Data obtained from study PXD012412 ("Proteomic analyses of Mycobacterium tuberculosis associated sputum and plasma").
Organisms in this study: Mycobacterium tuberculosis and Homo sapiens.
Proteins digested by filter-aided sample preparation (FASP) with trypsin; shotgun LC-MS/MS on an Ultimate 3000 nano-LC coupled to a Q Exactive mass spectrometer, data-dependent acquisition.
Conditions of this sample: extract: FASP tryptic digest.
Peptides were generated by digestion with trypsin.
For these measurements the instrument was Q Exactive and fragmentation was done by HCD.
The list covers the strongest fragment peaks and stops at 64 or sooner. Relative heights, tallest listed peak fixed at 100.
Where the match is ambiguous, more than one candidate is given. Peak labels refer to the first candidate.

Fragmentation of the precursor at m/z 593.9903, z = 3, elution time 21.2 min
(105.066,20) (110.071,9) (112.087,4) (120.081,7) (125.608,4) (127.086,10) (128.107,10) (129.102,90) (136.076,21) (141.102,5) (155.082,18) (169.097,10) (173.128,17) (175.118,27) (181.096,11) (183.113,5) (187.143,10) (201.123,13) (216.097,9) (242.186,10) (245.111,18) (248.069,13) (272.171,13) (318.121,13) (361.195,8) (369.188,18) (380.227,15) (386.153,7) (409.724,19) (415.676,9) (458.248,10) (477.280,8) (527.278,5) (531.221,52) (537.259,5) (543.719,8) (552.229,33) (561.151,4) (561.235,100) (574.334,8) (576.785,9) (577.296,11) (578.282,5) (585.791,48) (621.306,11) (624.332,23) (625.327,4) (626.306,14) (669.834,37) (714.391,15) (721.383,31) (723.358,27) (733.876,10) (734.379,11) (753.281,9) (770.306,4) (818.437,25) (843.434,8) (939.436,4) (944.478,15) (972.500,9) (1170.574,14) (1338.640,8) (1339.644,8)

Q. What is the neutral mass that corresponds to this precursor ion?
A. It is 1778.949 Da, since (m/z − 1.00728) × 3 gives that value.

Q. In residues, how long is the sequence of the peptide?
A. It contains 16 residues.

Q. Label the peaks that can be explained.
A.
y6	714.391
y7 +E	843.434
y8 +T	944.478
y9²⁺ +E	537.259
y10 +P	1170.574
y10²⁺	585.791
y11²⁺ +A	621.306
y12 +P	1338.640
y12²⁺	669.834
y13²⁺ +K	733.876
b2 +VT	201.123
y10-H2O²⁺	576.785
b2-H2O	183.113
a2	173.128
imm(R-NH3)	112.087
y13²⁺ 13C	734.379
y12 13C	1339.644

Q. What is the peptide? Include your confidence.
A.
1) VTIKPAPETEKRPQDA (near certain, 99%)